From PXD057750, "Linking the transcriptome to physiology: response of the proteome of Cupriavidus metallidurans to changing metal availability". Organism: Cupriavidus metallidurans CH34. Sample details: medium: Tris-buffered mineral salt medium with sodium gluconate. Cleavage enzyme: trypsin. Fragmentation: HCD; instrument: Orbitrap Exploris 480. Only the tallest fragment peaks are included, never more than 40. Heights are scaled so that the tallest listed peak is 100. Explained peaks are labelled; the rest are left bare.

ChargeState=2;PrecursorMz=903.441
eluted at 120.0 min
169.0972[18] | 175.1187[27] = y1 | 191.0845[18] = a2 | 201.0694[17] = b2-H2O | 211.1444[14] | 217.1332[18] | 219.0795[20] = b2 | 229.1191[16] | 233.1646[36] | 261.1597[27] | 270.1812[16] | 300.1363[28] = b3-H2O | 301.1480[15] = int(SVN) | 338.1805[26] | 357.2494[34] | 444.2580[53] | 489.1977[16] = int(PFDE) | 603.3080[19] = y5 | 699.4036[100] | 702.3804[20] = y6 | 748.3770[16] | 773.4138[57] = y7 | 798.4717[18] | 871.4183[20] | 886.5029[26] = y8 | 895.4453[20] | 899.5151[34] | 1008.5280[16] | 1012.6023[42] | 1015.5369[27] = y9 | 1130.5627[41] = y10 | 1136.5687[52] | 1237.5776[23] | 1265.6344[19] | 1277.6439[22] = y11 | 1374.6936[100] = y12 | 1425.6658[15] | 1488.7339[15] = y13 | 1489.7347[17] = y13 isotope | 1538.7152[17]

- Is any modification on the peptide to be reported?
  The answer is no.

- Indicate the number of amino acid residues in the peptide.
  16 residues in total.

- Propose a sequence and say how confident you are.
  * MSVNPFDEIAVEEAVR, confident, 99%

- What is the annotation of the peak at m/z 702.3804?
  m/z: 702.3804 | Ion: y6 | Description: the last 6 residues (VEEAVR), charge 1+

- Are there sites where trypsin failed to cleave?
  No missed cleavages.

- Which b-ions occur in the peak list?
  b2.